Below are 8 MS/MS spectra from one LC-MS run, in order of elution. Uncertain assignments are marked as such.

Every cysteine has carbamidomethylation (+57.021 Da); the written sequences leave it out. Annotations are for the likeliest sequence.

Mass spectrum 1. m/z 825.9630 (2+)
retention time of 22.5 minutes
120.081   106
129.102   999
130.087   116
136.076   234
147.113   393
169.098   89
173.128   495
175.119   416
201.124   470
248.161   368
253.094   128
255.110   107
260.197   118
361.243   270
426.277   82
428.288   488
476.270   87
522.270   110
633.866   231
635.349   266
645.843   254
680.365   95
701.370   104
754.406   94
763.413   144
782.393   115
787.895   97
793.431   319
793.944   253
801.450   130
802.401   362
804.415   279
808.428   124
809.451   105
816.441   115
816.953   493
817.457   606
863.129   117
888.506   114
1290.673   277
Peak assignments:
ion	m/z
y1-18	129.102
y1-17	130.087
y1	147.113
y2	248.161
y3	361.243
y4	476.270
b4	522.270
y11^2	633.866
b5	635.349
b11^2	645.843
b6	763.413
p-18^2	816.953
p-17^2	817.457
y8	888.506
b11	1290.673
Proposed sequence: [Formyl]-IKDHLQNGKLDLTK, medium; alternatively IK[Formyl]DHLQNGKLDLTK, very low
These differ only in where the modification sits.

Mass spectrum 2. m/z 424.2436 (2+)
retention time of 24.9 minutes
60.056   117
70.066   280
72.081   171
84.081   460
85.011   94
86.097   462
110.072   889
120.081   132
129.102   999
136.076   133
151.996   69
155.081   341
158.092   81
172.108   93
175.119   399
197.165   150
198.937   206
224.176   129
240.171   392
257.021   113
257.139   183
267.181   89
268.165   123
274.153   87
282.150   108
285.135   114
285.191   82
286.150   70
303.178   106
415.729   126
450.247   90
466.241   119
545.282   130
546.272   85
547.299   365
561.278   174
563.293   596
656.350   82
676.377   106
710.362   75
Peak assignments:
ion	m/z
P immonium	70.066
V immonium	72.081
K-17 immonium	84.081
a2	129.102
b3-18	267.181
b3-17	268.165
y4^2	282.150
b3	285.191
p-17^2	415.729
y3	466.241
y4-18	545.282
y4-17	546.272
y4	563.293
Proposed sequence: VGKPM[Dioxidation]RK, low; alternatively KLTAMQR, very low
The fragments do not clearly separate these candidates.

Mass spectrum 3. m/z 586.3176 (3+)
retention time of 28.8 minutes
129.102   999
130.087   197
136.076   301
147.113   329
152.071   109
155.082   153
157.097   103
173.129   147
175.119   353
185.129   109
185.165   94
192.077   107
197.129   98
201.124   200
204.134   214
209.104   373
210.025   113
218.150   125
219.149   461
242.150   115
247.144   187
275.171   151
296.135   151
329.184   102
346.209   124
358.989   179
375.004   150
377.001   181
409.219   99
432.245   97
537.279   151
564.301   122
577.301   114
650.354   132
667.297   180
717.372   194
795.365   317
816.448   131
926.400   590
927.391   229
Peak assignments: no assignments
Proposed sequence: unassigned

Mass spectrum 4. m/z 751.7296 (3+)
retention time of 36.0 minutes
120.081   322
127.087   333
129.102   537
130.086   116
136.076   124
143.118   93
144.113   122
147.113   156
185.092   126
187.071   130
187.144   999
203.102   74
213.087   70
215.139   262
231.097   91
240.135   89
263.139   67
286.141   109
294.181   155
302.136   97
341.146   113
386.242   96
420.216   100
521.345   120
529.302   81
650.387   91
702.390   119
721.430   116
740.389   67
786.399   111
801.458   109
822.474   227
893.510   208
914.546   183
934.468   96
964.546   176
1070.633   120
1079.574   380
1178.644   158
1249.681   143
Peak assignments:
ion	m/z
F immonium	120.081
y1-18	129.102
y1-17	130.086
y1	147.113
b2-18	240.135
internal AVD	286.141
y2	294.181
internal TEA	302.136
b3	386.242
y4	521.345
y5	650.387
y6	721.430
y14^2	740.389
y7	822.474
y8	893.510
y18^2	934.468
y9	964.546
y10	1079.574
y11	1178.644
y12	1249.681
Proposed sequence: [Carbamyl]-TLKGETTTEAVDAATAEKVFK, medium; alternatively TLK[Carbamyl]GETTTEAVDAATAEKVFK, very low
These differ only in where the modification sits.
From protein: Immunoglobulin G-binding protein G (spg, P06654) | Taxon: Streptococcus sp.

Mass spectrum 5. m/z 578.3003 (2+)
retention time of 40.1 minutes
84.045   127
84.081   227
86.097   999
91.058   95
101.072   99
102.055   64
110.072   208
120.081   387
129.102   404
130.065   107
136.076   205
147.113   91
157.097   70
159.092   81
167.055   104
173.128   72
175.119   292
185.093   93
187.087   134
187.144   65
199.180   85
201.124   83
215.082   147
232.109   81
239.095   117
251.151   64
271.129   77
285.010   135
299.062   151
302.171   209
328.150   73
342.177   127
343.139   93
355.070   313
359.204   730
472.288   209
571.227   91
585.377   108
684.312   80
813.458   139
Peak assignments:
ion	m/z
Q-17 immonium	84.045
L/I immonium	86.097
Q immonium	101.072
internal PS-28	157.097
W immonium	159.092
y1	175.119
internal PS	185.093
a1	187.087
b1	215.082
y3-17	342.177
b2	343.139
y3	359.204
y4	472.288
b4	571.227
y5	585.377
b5	684.312
y7	813.458
Proposed sequence: [Formyl]-WQNNLLPSR, fairly high
Modifications: formylation on the N-terminus | Chemical formula: C51H78N16O15 | Calculated monoisotopic mass: 1154.5833 Da | Error: +2.4 ppm | From protein: Small ribosomal subunit protein uS8 (Rps15a, P62245) | Taxon: Mus musculus | Stretches of unproven order: P7-S8

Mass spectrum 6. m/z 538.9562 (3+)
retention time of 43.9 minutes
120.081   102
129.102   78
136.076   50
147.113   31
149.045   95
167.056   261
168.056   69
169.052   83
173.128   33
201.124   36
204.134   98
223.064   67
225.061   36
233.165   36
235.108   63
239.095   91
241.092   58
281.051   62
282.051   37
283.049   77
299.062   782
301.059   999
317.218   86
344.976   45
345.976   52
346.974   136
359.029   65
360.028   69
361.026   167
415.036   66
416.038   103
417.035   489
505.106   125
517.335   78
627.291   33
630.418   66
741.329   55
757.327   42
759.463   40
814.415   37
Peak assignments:
ion	m/z
F immonium	120.081
y1-18	129.102
y1	147.113
y2	204.134
a2	235.108
y3	317.218
y5	517.335
y6	630.418
b6	757.327
y7	759.463
Proposed sequence: DFNH[Oxidation]INVELSLLGK, very low

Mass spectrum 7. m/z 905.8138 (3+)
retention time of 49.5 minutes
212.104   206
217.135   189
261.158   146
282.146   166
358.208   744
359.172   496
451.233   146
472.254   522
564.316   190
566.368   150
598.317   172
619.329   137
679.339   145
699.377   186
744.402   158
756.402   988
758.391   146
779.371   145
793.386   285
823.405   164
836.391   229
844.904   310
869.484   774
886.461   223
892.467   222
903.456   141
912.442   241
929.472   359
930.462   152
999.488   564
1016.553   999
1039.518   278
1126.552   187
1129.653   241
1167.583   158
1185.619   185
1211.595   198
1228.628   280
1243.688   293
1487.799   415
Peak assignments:
ion	m/z
internal NP	212.104
y2	261.158
y3	358.208
internal PFN	359.172
y4	472.254
internal PFNLF	619.329
y6	699.377
y13^2	744.402
y7	756.402
y8	869.484
b8-17	912.442
b8	929.472
y9	1016.553
y10	1129.653
b11-17	1211.595
b11	1228.628
y11	1243.688
y13	1487.799
Proposed sequence: [Carbamyl]-KQKVEGSEPTTPFNLFIGNLNPNK, very low; alternatively KQK[Carbamyl]VEGSEPTTPFNLFIGNLNPNK, very low
These differ only in where the modification sits.

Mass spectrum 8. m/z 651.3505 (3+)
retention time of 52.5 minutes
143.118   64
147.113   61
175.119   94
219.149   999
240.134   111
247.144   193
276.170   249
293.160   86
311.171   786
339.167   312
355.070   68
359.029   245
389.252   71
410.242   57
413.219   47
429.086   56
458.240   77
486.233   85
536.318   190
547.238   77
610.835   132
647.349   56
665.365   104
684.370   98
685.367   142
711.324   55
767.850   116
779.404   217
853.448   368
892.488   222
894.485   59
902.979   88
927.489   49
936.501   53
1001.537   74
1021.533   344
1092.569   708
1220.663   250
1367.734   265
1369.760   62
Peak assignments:
ion	m/z
y1	175.119
a2	219.149
b2	247.144
y2	276.170
internal AD[Dehydrated]GI	339.167
y3	389.252
y4	536.318
y10^2	610.835
y5-18	647.349
y5	665.365
y11^2	684.370
y6	779.404
y15^2	853.448
y7	892.488
y16^2	902.979
y8	1021.533
y9	1092.569
y10	1220.663
y11	1367.734
Proposed sequence: FVAD[Dehydrated]GIFKAELNEFLTR, fairly high
Modifications: dehydration on D4 | Chemical formula: C92H138N22O25 | Calculated monoisotopic mass: 1951.0203 Da | Error: +4.8 ppm | From protein: Small ribosomal subunit protein uS3 (Rps3, P62908) | Taxon: Mus musculus | Stretches of unproven order: A3-I6

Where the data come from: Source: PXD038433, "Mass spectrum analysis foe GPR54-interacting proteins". This sample is of Mus musculus origin. Anti-Gpr54 co-IP from RAW264.7 whole-cell lysates; on-bead urea/DTT/iodoacetamide, trypsin digestion; nanoLC C18 (15 cm MagicC18) 100 min acetonitrile gradient; Q Exactive data-dependent top-10 MS/MS; Proteome Discoverer label-free search. Conditions of this sample: strain: RAW264.7; material: macrophage cell line whole-cell lysate; time: 20 minutes; extract: anti-Gpr54 immunoprecipitation, on-bead tryptic digest. Digest: trypsin. Acquired on Q Exactive with HCD.